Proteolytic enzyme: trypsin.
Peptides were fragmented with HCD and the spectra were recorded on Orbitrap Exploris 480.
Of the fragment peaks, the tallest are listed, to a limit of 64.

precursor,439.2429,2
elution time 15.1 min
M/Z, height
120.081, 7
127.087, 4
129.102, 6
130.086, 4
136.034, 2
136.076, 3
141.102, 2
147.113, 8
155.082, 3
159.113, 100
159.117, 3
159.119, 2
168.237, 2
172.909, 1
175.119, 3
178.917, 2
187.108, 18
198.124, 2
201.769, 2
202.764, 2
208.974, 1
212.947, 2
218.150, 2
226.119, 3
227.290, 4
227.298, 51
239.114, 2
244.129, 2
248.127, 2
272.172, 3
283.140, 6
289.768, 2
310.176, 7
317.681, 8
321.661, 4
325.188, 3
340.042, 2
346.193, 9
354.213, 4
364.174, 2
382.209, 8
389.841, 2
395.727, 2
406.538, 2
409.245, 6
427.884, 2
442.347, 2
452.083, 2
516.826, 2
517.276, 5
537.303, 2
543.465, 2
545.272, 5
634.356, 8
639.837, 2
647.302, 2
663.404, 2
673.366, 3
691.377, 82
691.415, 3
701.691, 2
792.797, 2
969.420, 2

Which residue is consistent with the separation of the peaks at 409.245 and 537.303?
It works out to 128.058, which fits glutamine (Q) (residue mass 128.059).

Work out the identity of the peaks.
y1 +K: 147.113
y2 +Y: 310.176
y3 +V: 409.245
y4 +Q: 537.303
y5 +P: 634.356
y5^2: 317.681
y6 +G: 691.377
y6^2: 346.193
y7^2 +V: 395.727
b2 +SV: 187.108
b3 +G: 244.129
y1-18: 129.102
y1-17: 130.086
b3-18: 226.119
a2: 159.113
GP-28 internal: 127.087
GP internal: 155.082
GPQ internal: 283.140
PQV internal: 325.188
VGPQ internal: 382.209
immonium Y: 136.076

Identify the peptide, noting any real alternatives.
SVGPQVYK
Posterior probability: 0.99

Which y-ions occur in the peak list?
y1, y2, y3, y4, y5, y6 and y7.